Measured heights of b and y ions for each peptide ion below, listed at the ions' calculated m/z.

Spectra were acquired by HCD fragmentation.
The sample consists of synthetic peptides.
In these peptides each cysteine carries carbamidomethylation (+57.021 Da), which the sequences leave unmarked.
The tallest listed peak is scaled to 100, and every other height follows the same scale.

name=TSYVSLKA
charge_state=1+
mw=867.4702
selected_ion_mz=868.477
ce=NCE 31
m/e	norm. int.	Ion
189.087	11	b2
218.150	87	y2
331.234	35	y3
352.150	100	b3
418.266	77	y4
451.219	45	b4
517.334	17	y5
538.251	35	b5
680.398	15	y6

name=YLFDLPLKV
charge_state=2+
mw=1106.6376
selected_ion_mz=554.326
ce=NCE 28
m/e	norm. int.	Ion
118.086	1	y1
246.181	10	y2
277.155	37	b2
416.252	2	y7(2+)
424.223	2	b3
456.318	27	y4
472.794	1	y8(2+)
539.250	4	b4
569.402	16	y5
652.334	3	b5
684.429	17	y6
749.387	2	b6
831.497	100	y7
862.471	2	b7
944.582	15	y8

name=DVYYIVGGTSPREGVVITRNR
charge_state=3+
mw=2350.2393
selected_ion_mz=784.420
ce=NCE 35
m/e	norm. int.	Ion
175.119	14	y1
215.103	48	b2
289.162	5	y2
378.166	100	b3
445.263	1	y3
457.780	4	y8(2+)
541.229	30	b4
546.311	1	y4
648.878	5	y11(2+)
654.313	5	b5
692.394	3	y12(2+)
742.918	4	y13(2+)
758.463	2	y6
771.429	35	y14(2+)
799.940	68	y15(2+)
849.474	68	y16(2+)
906.016	36	y17(2+)
914.553	2	y8
987.548	22	y18(2+)
1069.079	10	y19(2+)